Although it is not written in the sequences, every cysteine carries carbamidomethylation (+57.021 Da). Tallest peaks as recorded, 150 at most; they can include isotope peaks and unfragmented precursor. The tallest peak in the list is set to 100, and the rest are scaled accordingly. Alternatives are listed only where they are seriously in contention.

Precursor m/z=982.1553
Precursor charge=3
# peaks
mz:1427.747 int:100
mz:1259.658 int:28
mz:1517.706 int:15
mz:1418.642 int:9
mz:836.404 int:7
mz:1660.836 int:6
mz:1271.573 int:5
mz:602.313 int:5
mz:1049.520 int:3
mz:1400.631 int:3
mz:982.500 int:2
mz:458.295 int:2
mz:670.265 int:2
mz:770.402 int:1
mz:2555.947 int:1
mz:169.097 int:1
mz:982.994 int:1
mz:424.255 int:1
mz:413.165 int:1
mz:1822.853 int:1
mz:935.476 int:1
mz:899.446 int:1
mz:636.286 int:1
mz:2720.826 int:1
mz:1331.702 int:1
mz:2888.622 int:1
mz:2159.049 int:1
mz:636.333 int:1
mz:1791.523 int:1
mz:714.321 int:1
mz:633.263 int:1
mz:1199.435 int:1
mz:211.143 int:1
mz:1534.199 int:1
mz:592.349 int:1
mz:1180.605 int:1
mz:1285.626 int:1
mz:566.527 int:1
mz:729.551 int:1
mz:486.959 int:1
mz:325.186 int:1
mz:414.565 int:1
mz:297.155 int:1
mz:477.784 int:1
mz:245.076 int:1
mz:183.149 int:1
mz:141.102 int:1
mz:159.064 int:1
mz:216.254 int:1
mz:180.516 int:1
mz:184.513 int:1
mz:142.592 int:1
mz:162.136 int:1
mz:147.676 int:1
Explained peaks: 1427.747 y_14, 1259.658 y_12, 1517.706 b_14, 1418.642 b_13, 836.404 y_8, 1271.573 b_12, 602.313 b_6, 1049.520 y_10, 1400.631 b_13-H2O, 670.265 internal PAEDEQ, 770.402 b_8, 169.097 internal PA, 424.255 internal PLNV, 413.165 internal PAED, 935.476 y_9, 899.446 b_9, 636.286 b_12(2+), 636.333 y_6, 211.143 internal PL, 325.186 internal PLN, 245.076 internal ED, 183.149 internal PL-CO, 141.102 internal PA-CO
Suggested sequence: KLSDASPAEDEQFVPAPLNVAETSSSVR, 90%
PTMs: none | Molecular formula: C126H202N34O47 | Share of listed intensity explained: 85% | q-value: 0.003 | From protein: Kinectin (Ktn1, Q61595) | Protein positions: 85-112 | Protein's organism: Mus musculus | Precursor neutral mass: 2943.444 Da | Residues whose order the peaks leave open: K1-S6, P7-A8, D10-Q12, P15-A16, P17-L18, A21-E22, T23-R28

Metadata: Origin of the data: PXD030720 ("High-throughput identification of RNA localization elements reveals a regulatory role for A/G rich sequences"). Source species: Mus musculus. Conditions of this sample: material: RNA pull-down eluate from differentiated neuronal cell lysate; extract: desthiobiotinylated RNA affinity purification. Enzymatic digestion was performed using trypsin. Acquisition instrument: Q Exactive HF. Where isotope peaks gave a fragment's charge, it was converted to its singly charged m/z.